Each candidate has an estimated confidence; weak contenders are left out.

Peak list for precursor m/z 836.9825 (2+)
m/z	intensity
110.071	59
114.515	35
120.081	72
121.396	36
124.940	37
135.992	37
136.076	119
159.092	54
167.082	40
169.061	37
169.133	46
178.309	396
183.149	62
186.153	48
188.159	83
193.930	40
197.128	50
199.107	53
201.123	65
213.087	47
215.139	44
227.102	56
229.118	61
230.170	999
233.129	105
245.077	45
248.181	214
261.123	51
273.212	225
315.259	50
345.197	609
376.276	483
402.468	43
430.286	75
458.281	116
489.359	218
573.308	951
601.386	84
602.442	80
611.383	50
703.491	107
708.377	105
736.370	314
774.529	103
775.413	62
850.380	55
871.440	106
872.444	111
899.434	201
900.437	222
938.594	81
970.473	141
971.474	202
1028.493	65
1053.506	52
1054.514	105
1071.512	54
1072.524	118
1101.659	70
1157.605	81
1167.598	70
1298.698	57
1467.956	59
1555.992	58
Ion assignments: {"376.276": "y1", "489.359": "y2", "602.442": "y3", "703.491": "y4", "774.529": "y5", "345.197": "b1", "458.281": "b2", "573.308": "b3", "736.370": "b4", "899.434": "b5", "970.473": "b6", "1071.512": "b7", "1053.506": "b7-H2O", "430.286": "a2", "708.377": "a4", "871.440": "a5", "197.128": "internal TL-H2O", "201.123": "internal LD-CO", "215.139": "internal TL", "229.118": "internal LD", "136.076": "Imm-Y", "230.170": "tag ion", "872.444": "a5 13C", "900.437": "b5 13C"}
Proposed peptides:
1) [TMT6plex]-DLDYYATLLK[TMT6plex] (99%)
Monoisotopic mass: 1671.9489 Da | Mass error: +0.9 ppm | Matched intensity: 63% | Bond coverage: 9 of 9 | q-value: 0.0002 | Protein: AP-1 complex subunit beta-1 (Ap1b1, O35643) | Location: 273-282 | Observed mass: 1671.950 Da | Residues the ladder does not order: none

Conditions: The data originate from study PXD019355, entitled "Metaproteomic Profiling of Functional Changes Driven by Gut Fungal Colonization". The sample comes from Mus musculus. Sample conditions: material: jejunal tissue. Digest: trypsin. Note that the data were acquired on Orbitrap Fusion Lumos with HCD fragmentation.